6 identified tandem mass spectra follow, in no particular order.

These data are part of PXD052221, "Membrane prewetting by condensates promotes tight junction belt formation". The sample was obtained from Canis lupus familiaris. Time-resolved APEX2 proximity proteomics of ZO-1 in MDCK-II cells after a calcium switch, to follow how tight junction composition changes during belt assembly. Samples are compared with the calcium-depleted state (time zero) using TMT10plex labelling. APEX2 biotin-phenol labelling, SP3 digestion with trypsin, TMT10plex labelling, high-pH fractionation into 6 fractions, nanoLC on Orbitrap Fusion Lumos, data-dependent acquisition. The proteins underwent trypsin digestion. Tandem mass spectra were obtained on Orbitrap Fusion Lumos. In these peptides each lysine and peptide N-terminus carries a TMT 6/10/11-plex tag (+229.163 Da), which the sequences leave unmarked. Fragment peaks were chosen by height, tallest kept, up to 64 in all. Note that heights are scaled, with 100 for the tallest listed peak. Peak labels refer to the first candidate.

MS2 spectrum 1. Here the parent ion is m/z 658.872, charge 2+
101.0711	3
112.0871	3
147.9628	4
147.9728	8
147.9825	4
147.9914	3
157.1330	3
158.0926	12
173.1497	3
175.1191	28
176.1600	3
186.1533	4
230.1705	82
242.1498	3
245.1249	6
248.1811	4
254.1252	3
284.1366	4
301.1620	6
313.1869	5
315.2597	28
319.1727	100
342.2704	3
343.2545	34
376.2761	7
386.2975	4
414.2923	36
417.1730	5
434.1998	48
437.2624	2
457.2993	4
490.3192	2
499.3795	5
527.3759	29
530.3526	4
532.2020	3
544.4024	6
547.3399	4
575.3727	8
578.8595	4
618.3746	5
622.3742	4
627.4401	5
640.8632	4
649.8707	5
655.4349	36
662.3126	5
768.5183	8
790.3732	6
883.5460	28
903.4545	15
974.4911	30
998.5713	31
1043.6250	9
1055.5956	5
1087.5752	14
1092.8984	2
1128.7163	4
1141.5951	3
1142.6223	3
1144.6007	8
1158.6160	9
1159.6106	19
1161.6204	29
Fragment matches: imm(Q) (101.0711); imm(R-NH3) (112.0871); y1-NH3 (158.0926); y1 (175.1191); whole tag (230.1705); int LQ (242.1498); y2-NH3 (245.1249); y3-H2O (301.1620); int ALQ (313.1869); a1 (315.2597); y3 (319.1727); b1 (343.2545); a2 (386.2975); b2 (414.2923); y4-NH3 (417.1730); y4 (434.1998); a3 (499.3795); b3 (527.3759); y5-NH3 (532.2020); a4 (627.4401); p-H2O 2+ (649.8707); b4 (655.4349); y6 (662.3126); b5 (768.5183); y7 (790.3732); b6 (883.5460); y8 (903.4545); y9 (974.4911); b7 (998.5713); b8 (1055.5956); b9 (1142.6223)
First choice: IALQLDDGSR
Chance of being right: 99%
Residues the ladder does not order: none

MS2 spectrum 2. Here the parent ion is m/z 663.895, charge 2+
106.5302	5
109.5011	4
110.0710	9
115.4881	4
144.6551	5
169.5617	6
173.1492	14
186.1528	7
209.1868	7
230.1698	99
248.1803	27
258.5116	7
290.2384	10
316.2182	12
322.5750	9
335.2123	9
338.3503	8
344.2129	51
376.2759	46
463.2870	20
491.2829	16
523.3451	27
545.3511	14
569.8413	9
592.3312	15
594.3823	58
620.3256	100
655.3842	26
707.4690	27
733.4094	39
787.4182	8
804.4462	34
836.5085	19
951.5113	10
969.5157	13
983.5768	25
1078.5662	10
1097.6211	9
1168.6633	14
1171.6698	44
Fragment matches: whole tag (230.1698); a1 (316.2182); b1 (344.2129); y1 (376.2759); a2 (463.2870); b2 (491.2829); y2 (523.3451); a3 (592.3312); y3 (594.3823); b3 (620.3256); p-NH3 2+ (655.3842); y4 (707.4690); b4 (733.4094); b5-NH3 (787.4182); b5 (804.4462); y5 (836.5085); b6 (951.5113); y6 (983.5768)
First choice: NFEIAFK
Chance of being right: 99%
Residues the ladder does not order: none

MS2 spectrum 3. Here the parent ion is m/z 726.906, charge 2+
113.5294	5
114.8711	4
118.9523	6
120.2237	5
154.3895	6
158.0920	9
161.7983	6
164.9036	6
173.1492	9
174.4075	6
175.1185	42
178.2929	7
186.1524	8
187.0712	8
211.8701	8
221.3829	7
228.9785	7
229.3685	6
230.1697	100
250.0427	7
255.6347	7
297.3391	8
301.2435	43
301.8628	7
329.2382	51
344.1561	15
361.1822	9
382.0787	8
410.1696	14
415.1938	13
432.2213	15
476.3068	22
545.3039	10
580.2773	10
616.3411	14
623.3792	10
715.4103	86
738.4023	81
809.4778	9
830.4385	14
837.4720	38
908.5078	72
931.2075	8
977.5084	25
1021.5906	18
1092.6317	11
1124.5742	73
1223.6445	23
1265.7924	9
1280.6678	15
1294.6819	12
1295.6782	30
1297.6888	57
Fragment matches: y1-NH3 (158.0920); y1 (175.1185); int GE (187.0712); whole tag (230.1697); a1 (301.2435); b1 (329.2382); y3-NH3 (344.1561); y3 (361.1822); int FFD (410.1696); y4-NH3 (415.1938); y4 (432.2213); b2 (476.3068); y5 (545.3039); y6 (616.3411); b3 (623.3792); y7 (715.4103); b4 (738.4023); a5 (809.4778); y8 (830.4385); b5 (837.4720); b6 (908.5078); y9 (977.5084); b7 (1021.5906); b8 (1092.6317); y10 (1124.5742)
First choice: VFFDVAIAGER
Chance of being right: 99%
Residues the ladder does not order: G9-E10

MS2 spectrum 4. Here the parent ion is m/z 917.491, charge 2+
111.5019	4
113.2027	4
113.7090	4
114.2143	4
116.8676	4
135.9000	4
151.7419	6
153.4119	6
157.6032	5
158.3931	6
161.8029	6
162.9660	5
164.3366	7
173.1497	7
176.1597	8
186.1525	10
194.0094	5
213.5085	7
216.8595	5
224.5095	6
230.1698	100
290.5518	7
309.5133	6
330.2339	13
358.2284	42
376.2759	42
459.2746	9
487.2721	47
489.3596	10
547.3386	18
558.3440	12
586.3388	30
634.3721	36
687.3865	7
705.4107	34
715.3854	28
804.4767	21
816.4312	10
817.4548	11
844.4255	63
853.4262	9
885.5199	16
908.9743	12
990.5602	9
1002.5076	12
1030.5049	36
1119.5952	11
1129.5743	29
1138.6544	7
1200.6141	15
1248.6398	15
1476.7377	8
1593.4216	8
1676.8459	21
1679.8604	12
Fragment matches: whole tag (230.1698); a1 (330.2339); b1 (358.2284); y1 (376.2759); a2 (459.2746); b2 (487.2721); y3 (547.3386); a3 (558.3440); b3 (586.3388); y4 (634.3721); a4 (687.3865); y5 (705.4107); b4 (715.3854); y6 (804.4767); a5 (816.4312); b5 (844.4255); p-NH3 2+ (908.9743); y7 (990.5602); a6 (1002.5076); b6 (1030.5049); y8 (1119.5952); b7 (1129.5743); b8 (1200.6141); y9 (1248.6398); y11 (1476.7377)
First choice: QEVEEWVASGNK
Chance of being right: 99%
Residues the ladder does not order: G10-N11

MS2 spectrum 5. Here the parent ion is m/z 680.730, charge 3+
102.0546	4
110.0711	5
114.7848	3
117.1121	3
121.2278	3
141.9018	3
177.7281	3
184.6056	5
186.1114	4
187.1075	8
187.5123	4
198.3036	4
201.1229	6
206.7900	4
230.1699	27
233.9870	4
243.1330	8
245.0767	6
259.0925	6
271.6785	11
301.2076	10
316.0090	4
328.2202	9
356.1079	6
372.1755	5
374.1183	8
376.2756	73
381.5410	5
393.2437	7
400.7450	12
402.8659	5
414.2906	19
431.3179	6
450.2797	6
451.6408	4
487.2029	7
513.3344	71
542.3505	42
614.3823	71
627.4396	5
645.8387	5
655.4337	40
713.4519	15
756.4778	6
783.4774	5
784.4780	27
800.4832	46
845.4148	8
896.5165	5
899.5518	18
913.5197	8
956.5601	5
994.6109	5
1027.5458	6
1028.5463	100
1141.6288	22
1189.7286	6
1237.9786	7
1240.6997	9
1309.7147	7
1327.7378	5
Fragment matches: imm(E) (102.0546); imm(H) (110.0711); int VS (187.1075); int VT (201.1229); whole tag (230.1699); int LE (243.1330); int ED (245.0767); int EE (259.0925); b1 (301.2076); int EED-H2O (356.1079); int LEE (372.1755); int EED (374.1183); y1 (376.2756); y5 2+ (400.7450); b2 (414.2906); y6 2+ (450.2797); int LEED (487.2029); y2 (513.3344); b3 (542.3505); y3 (614.3823); a4 (627.4396); b4 (655.4337); y4 (713.4519); a5 (756.4778); b5 (784.4780); y5 (800.4832); y6 (899.5518); b6 (913.5197); b7 (1028.5463); b8 (1141.6288); b9 (1240.6997); b10-H2O (1309.7147); b10 (1327.7378)
First choice: ALQLEEDIVSVTHK
Chance of being right: 99%
Residues the ladder does not order: none

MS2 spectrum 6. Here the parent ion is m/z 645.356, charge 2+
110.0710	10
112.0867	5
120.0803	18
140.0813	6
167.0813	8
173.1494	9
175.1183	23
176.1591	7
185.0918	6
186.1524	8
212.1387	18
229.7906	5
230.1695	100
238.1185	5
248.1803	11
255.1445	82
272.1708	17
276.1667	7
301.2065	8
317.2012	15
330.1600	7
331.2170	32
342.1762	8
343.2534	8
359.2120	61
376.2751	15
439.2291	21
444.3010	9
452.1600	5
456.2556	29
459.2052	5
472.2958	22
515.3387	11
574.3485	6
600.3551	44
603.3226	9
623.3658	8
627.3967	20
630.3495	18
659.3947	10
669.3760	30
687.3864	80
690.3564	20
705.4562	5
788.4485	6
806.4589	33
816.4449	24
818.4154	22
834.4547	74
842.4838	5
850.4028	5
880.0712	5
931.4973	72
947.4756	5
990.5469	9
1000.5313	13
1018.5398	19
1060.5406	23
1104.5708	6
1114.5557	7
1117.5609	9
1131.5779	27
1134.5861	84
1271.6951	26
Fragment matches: imm(R-NH3) (112.0867); imm(F) (120.0803); int PS-H2O (167.0813); y1 (175.1183); int PS (185.0918); whole tag (230.1695); y2-NH3 (255.1445); y2 (272.1708); a1 (331.2170); y3-NH3 (342.1762); b1 (359.2120); y4-NH3 (439.2291); a2 (444.3010); y4 (456.2556); b2 (472.2958); b3 (600.3551); y5 (603.3226); a4 (659.3947); b4-H2O (669.3760); b4 (687.3864); y6 (690.3564); a5 (806.4589); b5-H2O (816.4449); y7 (818.4154); b5 (834.4547); a7 (990.5469); b7-H2O (1000.5313); b7 (1018.5398)
First choice: ELQSFPSPR
Chance of being right: 99%
Residues the ladder does not order: P6-S7